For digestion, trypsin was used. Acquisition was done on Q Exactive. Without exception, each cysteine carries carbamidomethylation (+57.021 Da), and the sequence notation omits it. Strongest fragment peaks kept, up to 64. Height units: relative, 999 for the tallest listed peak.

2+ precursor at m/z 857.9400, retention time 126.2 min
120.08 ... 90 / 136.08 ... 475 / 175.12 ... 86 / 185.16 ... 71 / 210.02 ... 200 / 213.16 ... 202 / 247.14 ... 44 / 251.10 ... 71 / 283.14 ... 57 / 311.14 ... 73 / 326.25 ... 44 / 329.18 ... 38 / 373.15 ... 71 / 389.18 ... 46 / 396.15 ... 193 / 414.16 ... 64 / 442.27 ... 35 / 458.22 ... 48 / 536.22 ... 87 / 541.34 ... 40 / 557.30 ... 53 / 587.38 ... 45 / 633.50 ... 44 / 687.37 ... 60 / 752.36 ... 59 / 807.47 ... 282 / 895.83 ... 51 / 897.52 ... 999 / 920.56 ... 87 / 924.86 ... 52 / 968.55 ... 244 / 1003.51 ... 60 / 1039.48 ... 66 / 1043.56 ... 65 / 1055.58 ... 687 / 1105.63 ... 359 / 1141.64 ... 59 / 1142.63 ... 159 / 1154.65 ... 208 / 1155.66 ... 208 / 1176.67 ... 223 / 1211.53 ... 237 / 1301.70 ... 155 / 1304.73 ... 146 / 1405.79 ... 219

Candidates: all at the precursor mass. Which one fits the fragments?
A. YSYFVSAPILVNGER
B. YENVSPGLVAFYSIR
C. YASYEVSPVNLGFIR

A
Matched fragment ions of the b and y series: 9 for A, 2 for B and 1 for C.

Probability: 0.99
Ion assignments: {"120.08": "Imm-F", "136.08": "Imm-Y", "175.12": "y_1", "185.16": "internal-LV-CO", "213.16": "internal-LV", "247.14": "internal-FV", "251.10": "b_2", "283.14": "internal-YF-CO", "311.14": "internal-YF", "396.15": "b_3-H2O", "414.16": "b_3", "687.37": "y_6", "897.52": "y_8", "968.55": "y_9", "1055.58": "y_10", "1154.65": "y_11", "1155.66": "y_11 iso1", "1301.70": "y_12"}